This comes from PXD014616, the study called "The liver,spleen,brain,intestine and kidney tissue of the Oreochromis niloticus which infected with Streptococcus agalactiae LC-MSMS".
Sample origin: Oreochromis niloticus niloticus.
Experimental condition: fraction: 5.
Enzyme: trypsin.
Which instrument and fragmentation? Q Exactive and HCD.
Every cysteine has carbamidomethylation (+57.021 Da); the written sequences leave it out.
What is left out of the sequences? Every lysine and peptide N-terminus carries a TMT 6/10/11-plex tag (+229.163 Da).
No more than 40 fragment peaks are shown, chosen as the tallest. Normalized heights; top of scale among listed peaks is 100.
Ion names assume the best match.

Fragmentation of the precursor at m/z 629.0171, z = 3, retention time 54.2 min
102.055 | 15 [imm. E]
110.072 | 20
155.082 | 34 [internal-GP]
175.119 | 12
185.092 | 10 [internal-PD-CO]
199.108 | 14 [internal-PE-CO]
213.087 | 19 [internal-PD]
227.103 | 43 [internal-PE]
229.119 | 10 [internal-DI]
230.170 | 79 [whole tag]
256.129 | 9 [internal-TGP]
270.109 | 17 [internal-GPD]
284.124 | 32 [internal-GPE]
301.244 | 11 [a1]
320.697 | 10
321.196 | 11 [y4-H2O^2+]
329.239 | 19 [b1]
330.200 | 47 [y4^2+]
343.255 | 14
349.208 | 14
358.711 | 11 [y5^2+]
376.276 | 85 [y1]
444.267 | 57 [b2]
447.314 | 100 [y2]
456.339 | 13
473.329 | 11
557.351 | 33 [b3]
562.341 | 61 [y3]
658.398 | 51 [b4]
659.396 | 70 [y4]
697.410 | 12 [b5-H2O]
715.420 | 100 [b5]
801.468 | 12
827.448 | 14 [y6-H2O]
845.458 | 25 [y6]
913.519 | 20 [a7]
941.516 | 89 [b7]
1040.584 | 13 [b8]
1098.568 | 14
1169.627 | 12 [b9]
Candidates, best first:
  VDITGPEVEGPDAK - 99%
PTMs: only the fixed ones
Explained intensity: 90%
Cleavages seen: 12 of 13
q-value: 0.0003
Taxon: Oreochromis niloticus
Observed mass: 1884.029 Da